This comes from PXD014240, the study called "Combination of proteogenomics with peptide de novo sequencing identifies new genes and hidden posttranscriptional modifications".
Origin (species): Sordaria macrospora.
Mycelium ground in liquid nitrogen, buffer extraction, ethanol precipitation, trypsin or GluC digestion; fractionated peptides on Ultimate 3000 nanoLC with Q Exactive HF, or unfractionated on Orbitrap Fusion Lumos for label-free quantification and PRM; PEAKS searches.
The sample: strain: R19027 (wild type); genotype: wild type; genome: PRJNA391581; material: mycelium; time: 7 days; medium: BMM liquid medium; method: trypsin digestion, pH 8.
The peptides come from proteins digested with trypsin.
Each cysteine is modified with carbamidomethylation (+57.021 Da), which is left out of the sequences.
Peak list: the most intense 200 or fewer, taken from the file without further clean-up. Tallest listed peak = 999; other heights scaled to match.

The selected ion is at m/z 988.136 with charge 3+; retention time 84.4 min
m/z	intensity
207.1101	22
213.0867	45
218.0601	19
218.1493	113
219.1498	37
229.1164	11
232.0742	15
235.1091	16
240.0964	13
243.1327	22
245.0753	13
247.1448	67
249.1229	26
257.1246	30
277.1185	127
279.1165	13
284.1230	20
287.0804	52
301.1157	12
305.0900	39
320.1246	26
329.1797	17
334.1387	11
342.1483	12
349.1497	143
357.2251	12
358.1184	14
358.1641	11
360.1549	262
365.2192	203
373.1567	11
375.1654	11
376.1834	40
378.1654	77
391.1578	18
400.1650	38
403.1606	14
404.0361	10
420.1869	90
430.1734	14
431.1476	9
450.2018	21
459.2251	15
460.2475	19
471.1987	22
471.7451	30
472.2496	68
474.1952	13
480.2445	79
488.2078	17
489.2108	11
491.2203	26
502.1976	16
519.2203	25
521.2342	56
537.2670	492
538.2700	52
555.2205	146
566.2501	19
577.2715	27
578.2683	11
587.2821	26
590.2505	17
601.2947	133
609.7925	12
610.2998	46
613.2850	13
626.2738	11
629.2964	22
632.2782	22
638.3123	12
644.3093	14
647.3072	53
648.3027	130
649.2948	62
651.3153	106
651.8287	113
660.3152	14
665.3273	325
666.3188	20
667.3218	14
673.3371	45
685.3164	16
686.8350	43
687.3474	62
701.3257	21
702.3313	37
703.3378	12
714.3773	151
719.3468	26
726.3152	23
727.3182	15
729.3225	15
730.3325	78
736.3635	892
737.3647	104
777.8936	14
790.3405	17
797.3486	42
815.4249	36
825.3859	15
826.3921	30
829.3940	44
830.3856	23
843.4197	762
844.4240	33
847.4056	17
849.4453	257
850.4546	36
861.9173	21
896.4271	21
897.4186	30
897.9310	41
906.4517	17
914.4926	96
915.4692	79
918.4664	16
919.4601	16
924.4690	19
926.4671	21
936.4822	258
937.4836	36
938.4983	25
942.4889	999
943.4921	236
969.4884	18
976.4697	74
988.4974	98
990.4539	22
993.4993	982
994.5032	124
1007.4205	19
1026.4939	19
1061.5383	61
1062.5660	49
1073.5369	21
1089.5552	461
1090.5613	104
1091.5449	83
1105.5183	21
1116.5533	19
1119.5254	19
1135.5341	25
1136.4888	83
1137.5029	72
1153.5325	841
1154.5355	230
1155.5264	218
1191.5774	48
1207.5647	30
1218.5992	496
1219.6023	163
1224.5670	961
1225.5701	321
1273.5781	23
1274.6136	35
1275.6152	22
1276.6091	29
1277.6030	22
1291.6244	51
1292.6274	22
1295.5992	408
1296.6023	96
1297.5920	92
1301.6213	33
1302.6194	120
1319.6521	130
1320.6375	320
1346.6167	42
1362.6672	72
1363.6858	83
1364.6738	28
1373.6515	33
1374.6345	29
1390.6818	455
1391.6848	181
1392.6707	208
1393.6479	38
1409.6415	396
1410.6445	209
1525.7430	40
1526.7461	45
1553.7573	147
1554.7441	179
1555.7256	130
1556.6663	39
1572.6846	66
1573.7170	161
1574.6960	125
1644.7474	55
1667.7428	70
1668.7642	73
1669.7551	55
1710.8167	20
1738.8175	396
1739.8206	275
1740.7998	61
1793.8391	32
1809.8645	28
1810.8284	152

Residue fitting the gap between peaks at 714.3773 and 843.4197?
The residue mass of glutamate (E) is 129.0426, which matches the gap of 129.0424.

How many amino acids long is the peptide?
Length: 27 residues.

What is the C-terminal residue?
It is lysine (K).

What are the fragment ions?
218.1493 -> y2 | 365.2192 -> y3 | 480.2445 -> y4 | 537.2670 -> y5 | 665.3273 -> y6 | 736.3635 -> y7 | 849.4453 -> y8 | 936.4822 -> y9 | 993.4993 -> y10 | 1153.5325 -> y11 | 577.2715 -> y11^2 | 1224.5670 -> y12 | 1295.5992 -> y13 | 648.3027 -> y13^2 | 1409.6415 -> y14 | 357.2251 -> b3 | 472.2496 -> b4 | 601.2947 -> b5 | 714.3773 -> b6 | 843.4197 -> b7 | 942.4889 -> b8 | 471.7451 -> b8^2 | 1089.5552 -> b9 | 1218.5992 -> b10 | 1319.6521 -> b11 | 1390.6818 -> b12 | 1553.7573 -> b13 | 1738.8175 -> b15 | 1809.8645 -> b16 | 647.3072 -> y6-H2O | 918.4664 -> y9-H2O | 919.4601 -> y9-NH3 | 976.4697 -> y10-NH3 | 1135.5341 -> y11-H2O | 1136.4888 -> y11-NH3 | 826.3921 -> b7-NH3 | 924.4690 -> b8-H2O | 1301.6213 -> b11-H2O | 1302.6194 -> b11-NH3 | 651.3153 -> b11-H2O^2 | 1373.6515 -> b12-NH3 | 686.8350 -> b12-H2O^2 | 825.3859 -> b14-H2O^2 | 896.4271 -> b16-H2O^2 | 1105.5183 -> b20-NH3^2 | 815.4249 -> a7 | 914.4926 -> a8 | 1525.7430 -> a13 | 218.0601 -> int(CG) | 219.1498 -> int(VF-CO) | 229.1164 -> int(EV) | 232.0742 -> int(AC) | 235.1091 -> int(AY) | 243.1327 -> int(EL) | 245.0753 -> int(DE) | 247.1448 -> int(VF) | 249.1229 -> int(FE-CO) | 257.1246 -> int(NAA) | 277.1185 -> int(FE) | 287.0804 -> int(CGS-H2O) | 301.1157 -> int(QGD) | 305.0900 -> int(CGS) | 320.1246 -> int(GDF) | 329.1797 -> int(GSIA) | 334.1387 -> int(DFA) | 349.1497 -> int(AYN) | 360.1549 -> int(FET-H2O) | 376.1834 -> int(EVF) | 378.1654 -> int(FET) | 391.1578 -> int(GDFA) | 420.1869 -> int(AYNA) | 488.2078 -> int(SRDE) | 489.2108 -> int(SRDE) iso1 | 538.2700 -> y5 iso1 | 737.3647 -> y7 iso1 | 844.4240 -> b7 iso1 | 850.4546 -> y8 iso1 | 937.4836 -> y9 iso1 | 943.4921 -> b8 iso1 | 994.5032 -> y10 iso1 | 1090.5613 -> b9 iso1 | 1154.5355 -> y11 iso1 | 1219.6023 -> b10 iso1 | 1225.5701 -> y12 iso1 | 1296.6023 -> y13 iso1 | 1391.6848 -> b12 iso1 | 1410.6445 -> y14 iso1 | 1526.7461 -> a13 iso1 | 1739.8206 -> b15 iso1

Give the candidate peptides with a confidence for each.
LSRDELEVFETAYNAACGSIAQGDFAK
ID confidence: confident, 99%